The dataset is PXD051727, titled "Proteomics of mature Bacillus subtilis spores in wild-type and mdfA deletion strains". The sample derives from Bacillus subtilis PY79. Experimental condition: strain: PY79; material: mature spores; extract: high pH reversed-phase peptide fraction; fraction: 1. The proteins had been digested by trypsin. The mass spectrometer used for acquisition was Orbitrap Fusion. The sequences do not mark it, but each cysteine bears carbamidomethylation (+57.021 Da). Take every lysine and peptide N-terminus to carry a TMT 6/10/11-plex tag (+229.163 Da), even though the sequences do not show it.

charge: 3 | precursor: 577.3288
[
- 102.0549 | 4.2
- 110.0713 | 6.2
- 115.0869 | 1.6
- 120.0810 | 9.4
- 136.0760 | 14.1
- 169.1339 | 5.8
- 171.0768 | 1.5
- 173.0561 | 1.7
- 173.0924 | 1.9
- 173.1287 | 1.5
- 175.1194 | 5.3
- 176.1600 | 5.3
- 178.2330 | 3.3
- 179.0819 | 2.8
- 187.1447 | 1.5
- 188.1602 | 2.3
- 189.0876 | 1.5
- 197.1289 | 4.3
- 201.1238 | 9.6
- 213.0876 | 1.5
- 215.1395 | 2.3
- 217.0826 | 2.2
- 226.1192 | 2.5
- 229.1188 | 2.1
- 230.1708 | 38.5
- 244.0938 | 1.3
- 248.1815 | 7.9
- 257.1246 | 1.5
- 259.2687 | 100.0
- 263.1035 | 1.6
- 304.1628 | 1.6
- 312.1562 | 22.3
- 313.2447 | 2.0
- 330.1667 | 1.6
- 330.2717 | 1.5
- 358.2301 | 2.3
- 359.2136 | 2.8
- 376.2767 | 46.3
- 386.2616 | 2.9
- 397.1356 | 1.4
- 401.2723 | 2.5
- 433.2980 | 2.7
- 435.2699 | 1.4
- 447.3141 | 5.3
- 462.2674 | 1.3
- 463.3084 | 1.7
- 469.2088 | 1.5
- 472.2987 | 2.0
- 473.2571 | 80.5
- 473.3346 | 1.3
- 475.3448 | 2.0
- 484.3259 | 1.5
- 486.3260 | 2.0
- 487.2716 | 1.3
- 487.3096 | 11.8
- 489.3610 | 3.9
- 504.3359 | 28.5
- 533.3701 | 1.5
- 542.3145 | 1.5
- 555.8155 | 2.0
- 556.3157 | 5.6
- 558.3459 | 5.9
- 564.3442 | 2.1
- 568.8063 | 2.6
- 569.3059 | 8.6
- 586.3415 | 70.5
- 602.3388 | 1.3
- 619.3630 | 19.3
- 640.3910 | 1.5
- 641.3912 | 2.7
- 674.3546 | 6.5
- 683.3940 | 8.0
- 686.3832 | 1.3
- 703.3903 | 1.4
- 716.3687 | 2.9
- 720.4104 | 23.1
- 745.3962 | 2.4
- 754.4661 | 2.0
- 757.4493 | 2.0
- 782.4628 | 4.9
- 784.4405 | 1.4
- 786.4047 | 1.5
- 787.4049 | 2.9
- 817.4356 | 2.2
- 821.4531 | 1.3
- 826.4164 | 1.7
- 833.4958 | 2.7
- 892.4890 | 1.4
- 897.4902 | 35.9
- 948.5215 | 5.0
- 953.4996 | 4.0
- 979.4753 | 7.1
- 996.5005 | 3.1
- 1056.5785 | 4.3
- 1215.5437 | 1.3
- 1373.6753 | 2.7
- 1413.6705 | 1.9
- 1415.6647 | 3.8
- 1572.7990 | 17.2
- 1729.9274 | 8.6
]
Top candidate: GADIPVDITDQK
Confidence in the match: 0.99
Modifications: only the fixed ones
Monoisotopic mass: 1728.9664 Da
Intensity explained: 58%
Bond coverage: 10 of 11
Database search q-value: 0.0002
Neutral mass: 1728.965 Da
Peak identities: 473.2571: b3, 586.3415: b4, 376.2767: y1, 230.1708: intact tag, 897.4902: b7, 504.3359: y2, 720.4104: y4, 312.1562: internal-PVD, 619.3630: y3, 487.3096: y2-NH3, 201.1238: internal-DI-CO, 683.3940: b5, 558.3459: a4, 169.1339: internal-PV-CO, 948.5215: y6, 782.4628: b6, 197.1289: internal-PV, 833.4958: y5, 358.2301: b2, 215.1395: internal-IT, 217.0826: internal-TD, 229.1188: internal-DI, 486.3260: y2-H2O, 754.4661: a6, 330.1667: internal-DIT, 189.0876: internal-TD-CO, 187.1447: internal-IT-CO, 703.3903: y4-NH3, 602.3388: y3-NH3, 244.0938: internal-DQ